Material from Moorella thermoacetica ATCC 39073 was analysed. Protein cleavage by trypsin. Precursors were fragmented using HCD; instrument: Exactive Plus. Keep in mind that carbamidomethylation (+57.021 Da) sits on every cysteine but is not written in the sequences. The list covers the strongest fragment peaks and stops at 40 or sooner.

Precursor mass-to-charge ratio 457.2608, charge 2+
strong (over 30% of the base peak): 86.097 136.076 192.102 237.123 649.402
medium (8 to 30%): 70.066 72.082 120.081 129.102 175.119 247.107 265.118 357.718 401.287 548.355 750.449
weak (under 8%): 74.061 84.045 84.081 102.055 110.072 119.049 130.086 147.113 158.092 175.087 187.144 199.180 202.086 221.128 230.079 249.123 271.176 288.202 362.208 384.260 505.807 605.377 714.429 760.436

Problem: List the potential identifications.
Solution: {"YTTFLLR": 0.99}

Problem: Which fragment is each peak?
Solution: 136.076: Imm-Y; 649.402: y5; 86.097: Imm-L/I; 237.123: a2; 175.119: y1; 548.355: y4; 750.449: y6; 401.287: y3; 120.081: Imm-F; 247.107: b2-18; 265.118: b2; 288.202: y2; 74.061: Imm-T; 221.128: int. TF-28; 249.123: int. TF; 271.176: y2-17; 362.208: int. TFL; 384.260: y3-17; 158.092: y1-17

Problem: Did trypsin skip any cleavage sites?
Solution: No, none.

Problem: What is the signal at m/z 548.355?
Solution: What appears at m/z 548.355 is y4, namely the last 4 residues (FLLR), charge 1+.

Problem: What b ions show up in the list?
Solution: b2.